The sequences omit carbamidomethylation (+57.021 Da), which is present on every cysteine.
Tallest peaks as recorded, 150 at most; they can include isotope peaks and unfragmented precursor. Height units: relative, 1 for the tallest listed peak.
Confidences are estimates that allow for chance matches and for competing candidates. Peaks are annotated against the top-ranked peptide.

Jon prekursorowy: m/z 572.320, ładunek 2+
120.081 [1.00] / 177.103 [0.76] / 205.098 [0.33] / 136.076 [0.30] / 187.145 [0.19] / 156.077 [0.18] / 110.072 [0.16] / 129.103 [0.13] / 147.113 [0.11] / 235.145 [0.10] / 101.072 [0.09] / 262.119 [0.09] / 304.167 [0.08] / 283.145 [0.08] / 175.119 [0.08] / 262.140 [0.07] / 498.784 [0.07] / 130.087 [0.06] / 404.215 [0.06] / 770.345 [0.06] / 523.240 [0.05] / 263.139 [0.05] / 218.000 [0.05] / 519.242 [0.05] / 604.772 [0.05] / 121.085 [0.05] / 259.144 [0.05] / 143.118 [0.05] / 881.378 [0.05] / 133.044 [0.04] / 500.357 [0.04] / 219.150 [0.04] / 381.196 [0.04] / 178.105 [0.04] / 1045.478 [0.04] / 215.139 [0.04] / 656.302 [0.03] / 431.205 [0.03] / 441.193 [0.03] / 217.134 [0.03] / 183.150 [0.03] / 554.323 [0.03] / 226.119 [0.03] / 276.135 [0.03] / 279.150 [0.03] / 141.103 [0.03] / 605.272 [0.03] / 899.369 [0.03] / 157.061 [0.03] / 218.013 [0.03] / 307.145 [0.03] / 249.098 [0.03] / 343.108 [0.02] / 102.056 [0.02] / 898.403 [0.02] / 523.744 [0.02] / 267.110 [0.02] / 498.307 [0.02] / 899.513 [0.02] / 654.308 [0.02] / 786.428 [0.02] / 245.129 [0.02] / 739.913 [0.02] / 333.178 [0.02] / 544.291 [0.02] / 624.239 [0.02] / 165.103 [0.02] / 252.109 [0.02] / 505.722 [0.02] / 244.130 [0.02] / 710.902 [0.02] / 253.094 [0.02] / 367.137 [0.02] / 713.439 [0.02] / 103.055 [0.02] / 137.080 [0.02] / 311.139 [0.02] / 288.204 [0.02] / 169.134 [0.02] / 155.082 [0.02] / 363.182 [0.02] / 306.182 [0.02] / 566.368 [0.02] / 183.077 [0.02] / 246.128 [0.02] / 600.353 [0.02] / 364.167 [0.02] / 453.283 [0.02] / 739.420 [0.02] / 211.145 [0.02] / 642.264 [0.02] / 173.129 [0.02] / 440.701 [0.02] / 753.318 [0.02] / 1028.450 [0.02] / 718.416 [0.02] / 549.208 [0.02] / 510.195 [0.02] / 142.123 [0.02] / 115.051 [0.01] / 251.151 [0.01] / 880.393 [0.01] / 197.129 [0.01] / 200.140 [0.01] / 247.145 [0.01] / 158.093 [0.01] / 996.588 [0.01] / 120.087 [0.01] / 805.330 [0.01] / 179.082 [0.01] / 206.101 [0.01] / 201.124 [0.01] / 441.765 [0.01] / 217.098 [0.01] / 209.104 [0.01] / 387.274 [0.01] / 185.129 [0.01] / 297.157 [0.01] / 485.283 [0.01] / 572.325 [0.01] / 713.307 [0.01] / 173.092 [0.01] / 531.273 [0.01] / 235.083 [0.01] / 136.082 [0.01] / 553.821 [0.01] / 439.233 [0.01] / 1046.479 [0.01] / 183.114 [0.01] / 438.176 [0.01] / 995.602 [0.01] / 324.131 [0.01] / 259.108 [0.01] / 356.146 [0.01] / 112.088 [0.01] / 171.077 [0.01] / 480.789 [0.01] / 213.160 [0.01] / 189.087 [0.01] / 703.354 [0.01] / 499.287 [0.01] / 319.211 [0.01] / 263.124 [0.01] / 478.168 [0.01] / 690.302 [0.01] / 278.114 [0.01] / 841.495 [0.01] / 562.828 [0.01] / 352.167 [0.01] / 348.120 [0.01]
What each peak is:
y1 +H 156.08
y3 +FQ 431.21
y4 +I 544.29
y5 +K(+114.04) 786.43
y6 +L 899.51
y7 2+ +P 498.78
b2 +FP 245.13
b4 +LK(+114.04) 600.35
b5 +I 713.44
y2-NH3 267.11
a2 217.13
parent 2+ 572.33
internal-PLK(+114.04) 453.28
internal-PLK(+114.04)I 566.37
internal-PLK(+114.04)IFQ 841.50
imm. Q 101.07
imm. H 110.07
imm. F 120.08
imm. F isotope 121.09
y7 2+ isotope 499.29
Best hit: FPLK(+114.04)IFQH 80% / another sequence or form 20%
Observed mass: 1142.625 Da

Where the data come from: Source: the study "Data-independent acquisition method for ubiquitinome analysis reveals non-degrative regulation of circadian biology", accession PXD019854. The sample analysed here came from Homo sapiens. Lysis in SDC buffer, reduction/alkylation, trypsin/LysC digestion; basic reversed-phase fractionation into 96 fractions concatenated into pools; K-ε-GG antibody diGly enrichment; nanoLC (50 cm C18) on Q Exactive HF-X, DDA Top12 HCD for library. Recorded for this sample: strain: U2OS; material: cells; treatment: MG132 (proteasome inhibitor); dose: 10 µM; time: 4 h; medium: DMEM with 10% fetal bovine serum; extract: diGly (K-ε-GG) antibody enrichment; fraction: pool P2. The digest was prepared with trypsin. Dissociation method: HCD.